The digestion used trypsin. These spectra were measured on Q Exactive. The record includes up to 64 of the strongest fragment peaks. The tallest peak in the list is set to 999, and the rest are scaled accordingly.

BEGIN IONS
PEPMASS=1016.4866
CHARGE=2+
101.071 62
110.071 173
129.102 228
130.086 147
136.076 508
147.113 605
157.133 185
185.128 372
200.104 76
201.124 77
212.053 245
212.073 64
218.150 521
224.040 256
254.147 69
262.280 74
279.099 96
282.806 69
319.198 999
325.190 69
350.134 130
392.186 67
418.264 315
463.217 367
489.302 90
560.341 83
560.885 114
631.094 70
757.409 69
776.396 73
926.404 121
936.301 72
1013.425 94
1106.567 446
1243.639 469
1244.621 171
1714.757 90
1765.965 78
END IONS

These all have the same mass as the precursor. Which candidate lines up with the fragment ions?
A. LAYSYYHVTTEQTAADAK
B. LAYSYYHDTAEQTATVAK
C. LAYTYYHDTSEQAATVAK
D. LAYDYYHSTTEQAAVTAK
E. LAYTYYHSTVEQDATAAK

D, which is LAYDYYHSTTEQAAVTAK. Count of matched b and y ions: 3 for A, 6 for B, 6 for C, 12 for D and 3 for E.

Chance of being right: 0.99
Peak identities:
147.113  y1
218.150  y2
319.198  y3
418.264  y4
489.302  y5
560.341  y6
1106.567  y11
1243.639  y12
185.128  b2
463.217  b4
926.404  b7
1013.425  b8
129.102  y1-H2O
130.086  y1-NH3
201.124  y2-NH3
157.133  a2
200.104  int. QA
279.099  int. YD
350.134  int. AYD
101.071  Q immonium
110.071  H immonium
136.076  Y immonium